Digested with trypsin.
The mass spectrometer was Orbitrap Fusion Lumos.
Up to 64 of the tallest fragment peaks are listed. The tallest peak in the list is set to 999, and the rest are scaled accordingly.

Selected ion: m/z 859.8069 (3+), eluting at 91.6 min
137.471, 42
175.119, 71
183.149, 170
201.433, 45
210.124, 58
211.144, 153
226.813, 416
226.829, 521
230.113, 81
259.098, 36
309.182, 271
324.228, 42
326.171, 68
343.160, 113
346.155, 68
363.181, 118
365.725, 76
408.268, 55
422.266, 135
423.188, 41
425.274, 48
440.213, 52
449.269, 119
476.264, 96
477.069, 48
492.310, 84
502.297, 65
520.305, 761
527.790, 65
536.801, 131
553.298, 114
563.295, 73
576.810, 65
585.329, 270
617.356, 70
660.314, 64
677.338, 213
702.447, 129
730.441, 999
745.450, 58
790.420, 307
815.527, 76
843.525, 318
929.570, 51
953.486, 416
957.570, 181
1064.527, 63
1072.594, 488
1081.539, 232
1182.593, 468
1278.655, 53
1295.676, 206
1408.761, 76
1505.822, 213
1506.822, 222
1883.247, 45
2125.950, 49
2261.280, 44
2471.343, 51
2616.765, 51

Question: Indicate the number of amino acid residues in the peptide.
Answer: A total of 21 residues.

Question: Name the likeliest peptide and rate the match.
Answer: (tmtpro)-GSAPLINDPLLTQYINSLGMR
Probability: 99%

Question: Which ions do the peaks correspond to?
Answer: 175.119 = y1 | 183.149 = internal PL-CO | 211.144 = internal PL | 230.113 = internal TQ | 324.228 = internal PLI | 326.171 = internal DPL | 343.160 = internal IND | 346.155 = y3-NH3 | 363.181 = y3 | 425.274 = internal PLLT | 440.213 = internal INDP | 449.269 = b2 | 476.264 = y4 | 492.310 = a3 | 502.297 = b3-H2O | 520.305 = b3 | 553.298 = internal PLIND | 563.295 = y5 | 617.356 = b4 | 660.314 = y6-NH3 | 677.338 = y6 | 702.447 = a5 | 730.441 = b5 | 790.420 = y7 | 815.527 = a6 | 843.525 = b6 | 929.570 = a7 | 953.486 = y8 | 957.570 = b7 | 1064.527 = y9-NH3 | 1072.594 = b8 | 1081.539 = y9 | 1182.593 = y10 | 1278.655 = y11-NH3 | 1295.676 = y11 | 1408.761 = y12 | 1505.822 = y13 | 1506.822 = y13 M+1

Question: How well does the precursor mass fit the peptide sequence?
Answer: We calculate m/z 859.8058, so the error is +1.2 ppm.

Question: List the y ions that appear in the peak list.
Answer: y1, y3, y4, y5, y6, y7, y8, y9, y10, y11, y12 and y13.

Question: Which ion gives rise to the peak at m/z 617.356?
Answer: Assignment for m/z 617.356: b4, i.e. the first 4 residues (GSAP), charge 1+.

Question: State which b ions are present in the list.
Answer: b2, b3, b4, b5, b6, b7 and b8.